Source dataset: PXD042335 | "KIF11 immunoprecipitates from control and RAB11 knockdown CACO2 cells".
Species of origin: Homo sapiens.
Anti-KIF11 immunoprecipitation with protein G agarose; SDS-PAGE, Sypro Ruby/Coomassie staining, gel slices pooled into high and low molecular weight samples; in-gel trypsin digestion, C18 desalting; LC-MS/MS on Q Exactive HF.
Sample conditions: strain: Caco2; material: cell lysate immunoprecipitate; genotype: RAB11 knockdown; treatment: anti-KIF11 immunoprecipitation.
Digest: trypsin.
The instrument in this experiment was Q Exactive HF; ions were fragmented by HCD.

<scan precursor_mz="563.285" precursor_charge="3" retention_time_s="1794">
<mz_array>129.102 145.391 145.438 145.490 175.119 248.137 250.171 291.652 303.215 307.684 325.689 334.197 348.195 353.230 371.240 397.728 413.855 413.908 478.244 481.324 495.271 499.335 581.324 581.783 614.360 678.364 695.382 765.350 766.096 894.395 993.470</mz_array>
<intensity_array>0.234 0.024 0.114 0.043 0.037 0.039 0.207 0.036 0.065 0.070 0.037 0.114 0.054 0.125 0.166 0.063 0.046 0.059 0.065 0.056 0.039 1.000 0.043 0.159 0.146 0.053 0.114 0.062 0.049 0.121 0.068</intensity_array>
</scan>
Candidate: KASAHSIVEC[Trioxidation]DPVRK
Assignment confidence: 90%
PTMs: trioxidation on C10
Calculated mass: 1686.8359 Da
From protein: Kinesin-like protein KIF11 (KIF11, P52732)
Position in protein: 34-48
Organism: Homo sapiens
Measured neutral mass: 1686.833 Da
Annotated peaks: 129.102 is y1-H2O; 248.137 is b5++; 250.171 is y4++; 291.652 is b6++; 303.215 is y2; 307.684 is y5++; 348.195 is b7++; 353.230 is PVR internal; 397.728 is b8++; 478.244 is b5-NH3; 481.324 is y4-H2O; 495.271 is b5; 499.335 is y4; 614.360 is y5; 695.382 is b7; 765.350 is y6; 894.395 is y7; 993.470 is y8